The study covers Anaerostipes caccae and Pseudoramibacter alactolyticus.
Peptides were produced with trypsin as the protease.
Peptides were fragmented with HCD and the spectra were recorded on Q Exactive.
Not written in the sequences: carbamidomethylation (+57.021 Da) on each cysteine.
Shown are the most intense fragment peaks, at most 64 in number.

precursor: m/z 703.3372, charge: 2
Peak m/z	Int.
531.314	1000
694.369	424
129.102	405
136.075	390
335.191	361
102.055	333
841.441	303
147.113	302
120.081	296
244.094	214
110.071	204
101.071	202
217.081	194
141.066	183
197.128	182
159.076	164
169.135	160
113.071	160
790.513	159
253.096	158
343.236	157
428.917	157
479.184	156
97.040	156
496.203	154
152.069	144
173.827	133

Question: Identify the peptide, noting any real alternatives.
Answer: GTENYFYPVTSK (confidence 99%)

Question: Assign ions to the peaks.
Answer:
imm(E)	102.055
imm(F)	120.081
y1-18	129.102
imm(Y)	136.075
b2-18	141.066
y1	147.113
b2	159.076
internal PV-28	169.135
internal PV	197.128
internal EN	244.094
y3	335.191
y5	531.314
y6	694.369
y7	841.441